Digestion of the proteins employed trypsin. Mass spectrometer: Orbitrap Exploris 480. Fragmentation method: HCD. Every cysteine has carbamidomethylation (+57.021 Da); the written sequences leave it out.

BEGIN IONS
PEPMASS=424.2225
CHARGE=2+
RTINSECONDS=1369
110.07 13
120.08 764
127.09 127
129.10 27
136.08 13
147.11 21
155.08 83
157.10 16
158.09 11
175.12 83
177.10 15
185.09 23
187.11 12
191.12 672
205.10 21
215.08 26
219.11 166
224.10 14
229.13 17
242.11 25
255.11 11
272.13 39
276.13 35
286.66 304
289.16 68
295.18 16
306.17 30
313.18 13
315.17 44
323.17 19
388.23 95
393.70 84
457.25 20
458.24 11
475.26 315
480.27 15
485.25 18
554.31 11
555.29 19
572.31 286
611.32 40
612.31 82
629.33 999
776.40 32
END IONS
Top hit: AFGPSVNR
How sure: confident, 99%
PTMs: none
Elemental formula: C37H58N12O11
Precursor mass error: -5.1 ppm
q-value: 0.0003
Neutral mass: 846.430 Da
What each peak is: 120.08 -> Imm-F; 127.09 -> GP-CO internal; 155.08 -> GP internal; 157.10 -> PS-CO internal; 158.09 -> y(1)-NH3; 175.12 -> y(1); 177.10 -> FG-CO internal; 185.09 -> PS internal; 187.11 -> SV internal; 191.12 -> a(2); 205.10 -> FG internal; 219.11 -> b(2); 224.10 -> GPS-H2O internal; 229.13 -> y(4)-H2O²⁺; 242.11 -> GPS internal; 272.13 -> y(2)-NH3; 276.13 -> b(3); 286.66 -> y(5)²⁺; 289.16 -> y(2); 306.17 -> y(6)-H2O²⁺; 315.17 -> y(6)²⁺; 388.23 -> y(3); 457.25 -> y(4)-H2O; 458.24 -> y(4)-NH3; 475.26 -> y(4); 554.31 -> y(5)-H2O; 555.29 -> y(5)-NH3; 572.31 -> y(5); 611.32 -> y(6)-H2O; 612.31 -> y(6)-NH3; 629.33 -> y(6); 776.40 -> y(7)